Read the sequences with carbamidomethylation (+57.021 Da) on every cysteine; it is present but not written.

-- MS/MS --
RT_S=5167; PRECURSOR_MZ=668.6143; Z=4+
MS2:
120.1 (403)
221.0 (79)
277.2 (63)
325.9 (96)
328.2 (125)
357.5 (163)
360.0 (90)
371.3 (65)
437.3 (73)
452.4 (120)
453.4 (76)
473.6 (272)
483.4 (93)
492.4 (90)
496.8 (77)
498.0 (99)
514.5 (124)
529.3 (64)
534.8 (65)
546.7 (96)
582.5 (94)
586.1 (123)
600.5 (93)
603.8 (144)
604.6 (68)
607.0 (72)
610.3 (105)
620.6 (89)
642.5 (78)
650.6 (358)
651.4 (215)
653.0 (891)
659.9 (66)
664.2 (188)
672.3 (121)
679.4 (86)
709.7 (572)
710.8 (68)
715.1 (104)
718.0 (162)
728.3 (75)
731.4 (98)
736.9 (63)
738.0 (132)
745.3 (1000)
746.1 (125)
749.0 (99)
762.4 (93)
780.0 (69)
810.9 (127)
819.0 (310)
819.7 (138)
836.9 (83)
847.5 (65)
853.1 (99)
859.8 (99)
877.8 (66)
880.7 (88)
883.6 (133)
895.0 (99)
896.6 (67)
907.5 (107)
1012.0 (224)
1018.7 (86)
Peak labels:
ion	m/z
y4	452.4
y5++	277.2
y6	650.6
y6++	325.9
y9	907.5
b12++	603.8
b13++	653.0
b14++	709.7
b14+++	473.6
b15++	745.3
b20++	1012.0
y16++ or b16++	819.0
b10-NH3 or y10-H2O	1018.7
p-H2O++++	664.2
imm F	120.1
Plausible peptides: {"LRAPLREGAAVAVLAFEAADPTGYGR": 0.90}
PTMs: none | Chemical formula: C119H191N35O35 | Precursor error: +1.5 ppm | Intensity explained: 50% | Backbone bonds with an ion: 8 of 25 | Measured neutral mass: 2670.428 Da | Stretches of unproven order: L1-A12, F16-E17, A18-D20, G23-R26

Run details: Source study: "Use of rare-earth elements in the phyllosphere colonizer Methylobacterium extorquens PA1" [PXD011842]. Species: Methylorubrum extorquens PA1. Experimental condition: strain: PA1; material: bacterial cells. Protein cleavage by trypsin. The instrument in this experiment was Orbitrap Fusion; ions were fragmented by HCD. Fragment tolerance: 0.5 m/z.